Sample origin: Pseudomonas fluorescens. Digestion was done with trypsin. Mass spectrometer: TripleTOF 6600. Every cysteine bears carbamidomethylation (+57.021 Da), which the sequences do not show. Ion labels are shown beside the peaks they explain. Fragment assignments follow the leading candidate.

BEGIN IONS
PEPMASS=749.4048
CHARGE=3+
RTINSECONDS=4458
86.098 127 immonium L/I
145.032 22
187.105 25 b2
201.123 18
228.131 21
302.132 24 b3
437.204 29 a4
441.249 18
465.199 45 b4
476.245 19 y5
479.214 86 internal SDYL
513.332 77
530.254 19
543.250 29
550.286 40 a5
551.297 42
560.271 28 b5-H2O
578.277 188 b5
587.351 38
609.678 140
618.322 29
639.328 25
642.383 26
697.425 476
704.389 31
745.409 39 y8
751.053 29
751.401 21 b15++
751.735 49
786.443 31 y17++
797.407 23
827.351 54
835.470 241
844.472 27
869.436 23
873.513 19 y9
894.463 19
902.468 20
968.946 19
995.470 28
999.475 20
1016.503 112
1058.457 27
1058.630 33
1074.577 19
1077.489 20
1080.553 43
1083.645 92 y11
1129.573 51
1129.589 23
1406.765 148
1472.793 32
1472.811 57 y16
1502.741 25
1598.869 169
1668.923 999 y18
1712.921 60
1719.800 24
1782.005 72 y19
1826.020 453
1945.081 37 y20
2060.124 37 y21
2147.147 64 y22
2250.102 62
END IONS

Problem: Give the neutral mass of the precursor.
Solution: 2245.193 Da [(m/z − 1.00728) × 3].

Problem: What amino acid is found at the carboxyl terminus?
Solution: It is lysine (K).

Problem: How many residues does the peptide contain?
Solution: Number of residues: 23.

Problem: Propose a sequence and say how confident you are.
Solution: VSDYLPVSGGSTPIKGVLSQGGK
Assignment confidence: firm, 99%
Other candidates: none found

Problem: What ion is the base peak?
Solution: The peak at m/z 1668.923 is the ion y18, which here means the last 18 residues (PVSGGSTPIKGVLSQGGK), charge 1+.

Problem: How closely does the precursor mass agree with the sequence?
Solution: The error is -1.3 ppm relative to the theoretical m/z of 749.4057.